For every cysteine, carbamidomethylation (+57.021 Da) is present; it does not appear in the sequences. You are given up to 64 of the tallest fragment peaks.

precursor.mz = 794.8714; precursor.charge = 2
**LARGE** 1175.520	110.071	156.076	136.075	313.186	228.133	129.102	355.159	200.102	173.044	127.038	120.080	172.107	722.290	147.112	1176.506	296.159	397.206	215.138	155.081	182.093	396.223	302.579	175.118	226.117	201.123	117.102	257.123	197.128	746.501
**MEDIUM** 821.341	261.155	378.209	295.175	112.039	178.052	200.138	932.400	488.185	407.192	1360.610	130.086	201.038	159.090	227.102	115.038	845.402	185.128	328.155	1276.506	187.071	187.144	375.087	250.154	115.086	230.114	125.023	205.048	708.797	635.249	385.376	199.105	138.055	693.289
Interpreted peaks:
y1 +H 156.076
y2 +T 257.123
y3 +A 328.155
y4 +C 488.185
y5 +F 635.249
y6 +S 722.290
y10 1175.520
b2 +QA 200.102
b3 +L 313.186
y8-NH3 932.400
b2-H2O 182.093
b3-H2O 295.175
b3-NH3 296.159
b4-H2O 396.223
b4-NH3 397.206
a2 172.107
int PEQ 355.159
Imm-H 110.071
Imm-F 120.080
First choice: QALTPEQVSFCATH, 99%
Modifications: only the fixed ones; Chemical formula: C68H105N19O23S; Calculated monoisotopic mass: 1587.7351 Da; Precursor error: -4.3 ppm; Matched intensity: 40%; Cleavages seen: 9 of 13; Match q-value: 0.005; Observed mass: 1587.728 Da; Termini: one end was not made by the enzyme

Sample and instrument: Digested with trypsin. The spectra come from Q Exactive HF, and fragmentation was by HCD.